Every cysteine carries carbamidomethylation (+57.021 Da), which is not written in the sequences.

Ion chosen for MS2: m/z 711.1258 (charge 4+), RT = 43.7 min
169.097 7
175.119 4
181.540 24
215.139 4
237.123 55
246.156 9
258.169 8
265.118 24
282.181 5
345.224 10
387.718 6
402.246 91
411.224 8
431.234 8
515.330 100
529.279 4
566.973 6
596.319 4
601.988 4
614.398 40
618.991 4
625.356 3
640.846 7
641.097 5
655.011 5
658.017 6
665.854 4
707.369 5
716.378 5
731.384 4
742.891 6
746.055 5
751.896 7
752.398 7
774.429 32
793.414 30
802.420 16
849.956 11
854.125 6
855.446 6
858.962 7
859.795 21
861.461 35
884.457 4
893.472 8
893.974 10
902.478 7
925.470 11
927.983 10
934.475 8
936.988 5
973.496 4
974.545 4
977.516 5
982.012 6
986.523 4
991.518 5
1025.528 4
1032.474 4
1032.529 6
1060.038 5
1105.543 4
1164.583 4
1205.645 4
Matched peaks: y5 = 515.330 | y4 = 402.246 | a2 = 237.123 | y6 = 614.398 | y8 = 861.461 | y7 = 774.429 | b2 = 265.118 | y24^3+ = 859.795 | b17-18^2+ = 925.470 | y3 = 345.224 | y2 = 246.156 | b17^2+ = 934.475 | int PALE = 411.224 | y8^2+ = 431.234 | y5^2+ = 258.169 | int PA = 169.097 | y7^2+ = 387.718 | b18-18^2+ = 982.012 | int PAL = 282.181 | y1 = 175.119 | y9 = 974.545 | int TL = 215.139 | b19-18^2+ = 1025.528 | b20-18^2+ = 1105.543 | int PALETL = 625.356
Suggested sequence: TYPALETLTEPHQLTATLSCVIGVAR
Estimated confidence: probable, 90%
Modifications: only the fixed ones | Calculated monoisotopic mass: 2840.4742 Da | Precursor error: -0.0 ppm | Backbone bonds with an ion: 10 of 25 | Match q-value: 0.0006 | Source protein: Proteasome activator complex subunit 4 (PSME4, Q14997) | Protein positions: 440-465 | Taxon: Homo sapiens

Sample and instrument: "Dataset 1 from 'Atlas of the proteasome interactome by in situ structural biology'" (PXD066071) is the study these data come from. The biological material was derived from Homo sapiens. Conditions of this sample: treatment: in situ SDA crosslinking with UV; fraction: SEC fraction 5. Digestion of the proteins employed trypsin. Acquisition was done on Orbitrap Eclipse.